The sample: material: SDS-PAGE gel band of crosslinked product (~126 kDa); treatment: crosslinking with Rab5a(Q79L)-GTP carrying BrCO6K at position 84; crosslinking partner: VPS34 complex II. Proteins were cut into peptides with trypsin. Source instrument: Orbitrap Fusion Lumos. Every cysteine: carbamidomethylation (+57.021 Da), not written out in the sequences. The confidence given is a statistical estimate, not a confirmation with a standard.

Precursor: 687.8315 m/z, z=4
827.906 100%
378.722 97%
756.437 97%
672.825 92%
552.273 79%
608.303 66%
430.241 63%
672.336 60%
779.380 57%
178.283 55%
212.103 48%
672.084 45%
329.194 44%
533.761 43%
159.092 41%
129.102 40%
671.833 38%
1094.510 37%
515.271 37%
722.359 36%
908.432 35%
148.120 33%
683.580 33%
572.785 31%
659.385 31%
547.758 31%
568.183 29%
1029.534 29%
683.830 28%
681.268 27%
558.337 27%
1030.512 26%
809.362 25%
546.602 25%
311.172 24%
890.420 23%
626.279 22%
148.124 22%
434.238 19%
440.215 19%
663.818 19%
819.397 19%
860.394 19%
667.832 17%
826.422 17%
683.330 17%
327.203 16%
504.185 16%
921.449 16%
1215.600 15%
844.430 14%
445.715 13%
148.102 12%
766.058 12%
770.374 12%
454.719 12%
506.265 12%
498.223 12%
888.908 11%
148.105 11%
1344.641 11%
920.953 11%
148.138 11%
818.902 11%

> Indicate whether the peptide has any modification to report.
Yes - cyclisation to pyroglutamate on the N-terminus and oxidation on M3.

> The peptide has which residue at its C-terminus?
Arginine [R].

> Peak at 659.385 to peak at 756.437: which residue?
The spacing comes out at 97.052. That corresponds to proline (P), residue mass 97.053.

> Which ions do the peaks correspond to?
329.194 -> y3 +PGR, 430.241 -> y4 +T, 558.337 -> y5 +K, 659.385 -> y6 +T, 756.437 -> y7 +P, 378.722 -> y7++, 1029.534 -> y10 +GSE, 515.271 -> y10++, 572.785 -> y11++ +D, 1215.600 -> y12 +A, 608.303 -> y12++, 1344.641 -> y13 +E, 672.825 -> y13++, 722.359 -> y14++ +V, 779.380 -> y15++ +N, 827.906 -> y16++ +P, 552.273 -> y16+++, 920.953 -> y17++ +W, 766.058 -> y21+++, 568.183 -> b5, 681.268 -> b6 +L, 809.362 -> b7 +K, 908.432 -> b8 +V, 454.719 -> b8++, 1094.510 -> b9 +W, 547.758 -> b9++, 860.394 -> b15++, 888.908 -> b16++ +G, 434.238 -> y8-H2O++, 506.265 -> y10-H2O++, 663.818 -> y13-H2O++, 770.374 -> y15-H2O++, 818.902 -> y16-H2O++, 819.397 -> y16-NH3++, 504.185 -> b5-CH4SO, 844.430 -> b8-CH4SO, 890.420 -> b8-H2O, 445.715 -> b8-H2O++, 1030.512 -> b9-CH4SO, 671.833 -> p-CH4SO++++, 683.330 -> p-H2O++++, 683.580 -> p-NH3++++, 212.103 -> internal PN, 311.172 -> internal PNV, 327.203 -> internal PTK, 440.215 -> internal PNVE, 626.279 -> internal PNVEAD, 159.092 -> W immonium, 672.084 -> p-CH4SO++++ iso1, 672.336 -> p-CH4SO++++ iso2, 683.830 -> p-NH3++++ iso1, 921.449 -> y17++ iso1

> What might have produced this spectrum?
[Gln->pyro-Glu]-QGM[Oxidation]HDLKVWPNVEADGSEPTKTPGR, probability 99%

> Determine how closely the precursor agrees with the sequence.
Against the calculated m/z of 687.8316, the error is -0.2 ppm.

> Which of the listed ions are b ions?
b5, b6, b7, b8, b9, b15 and b16.

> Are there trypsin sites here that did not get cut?
After K7 and K21; 2 in total.